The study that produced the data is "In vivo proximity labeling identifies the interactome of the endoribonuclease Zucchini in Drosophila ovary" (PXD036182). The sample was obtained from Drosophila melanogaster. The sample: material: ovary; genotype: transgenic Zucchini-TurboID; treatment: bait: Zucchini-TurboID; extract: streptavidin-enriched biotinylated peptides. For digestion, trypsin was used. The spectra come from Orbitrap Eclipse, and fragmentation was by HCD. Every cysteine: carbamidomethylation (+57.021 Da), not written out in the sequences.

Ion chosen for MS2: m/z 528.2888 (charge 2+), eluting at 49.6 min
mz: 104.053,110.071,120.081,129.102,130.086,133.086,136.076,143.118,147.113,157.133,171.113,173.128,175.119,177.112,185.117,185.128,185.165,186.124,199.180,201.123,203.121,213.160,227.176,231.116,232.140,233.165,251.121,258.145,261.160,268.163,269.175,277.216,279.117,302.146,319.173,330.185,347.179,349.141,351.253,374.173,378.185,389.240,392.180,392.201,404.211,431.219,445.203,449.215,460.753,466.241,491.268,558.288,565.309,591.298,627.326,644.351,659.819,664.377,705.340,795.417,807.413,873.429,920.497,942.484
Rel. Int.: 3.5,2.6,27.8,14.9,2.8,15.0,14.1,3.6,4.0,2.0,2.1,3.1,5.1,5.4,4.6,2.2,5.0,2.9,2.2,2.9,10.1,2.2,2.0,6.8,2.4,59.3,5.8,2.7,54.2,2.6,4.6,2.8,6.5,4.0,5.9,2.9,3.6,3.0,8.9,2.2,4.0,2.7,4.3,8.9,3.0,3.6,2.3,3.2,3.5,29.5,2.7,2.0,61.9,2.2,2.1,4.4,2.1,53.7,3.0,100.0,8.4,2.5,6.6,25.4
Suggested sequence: IFMVVFSGR
Estimated confidence: 99%
Chemical formula: C50H78N12O11S
Mass error: -0.3 ppm
Backbone bonds with an ion: 8 of 8
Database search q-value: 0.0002
Protein match: Trehalose 6-phosphate phosphatase (Tppl, Q9VM18)
Order taken from the database: none
Annotated peaks: 175.119 -> y(1)+, 232.140 -> y(2)+, 319.173 -> y(3)+, 466.241 -> y(4)+, 565.309 -> y(5)+, 664.377 -> y(6)+, 795.417 -> y(7)+, 942.484 -> y(8)+, 261.160 -> b(2)+, 392.201 -> b(3)+, 491.268 -> b(4)+, 302.146 -> y(3)-NH3+, 449.215 -> y(4)-NH3+, 233.165 -> a(2)+, 203.121 -> int. MV-CO, 231.116 -> int. MV, 251.121 -> int. FM-CO, 279.117 -> int. FM, 330.185 -> int. MVV, 378.185 -> int. FMV, 104.053 -> immonium M, 120.081 -> immonium F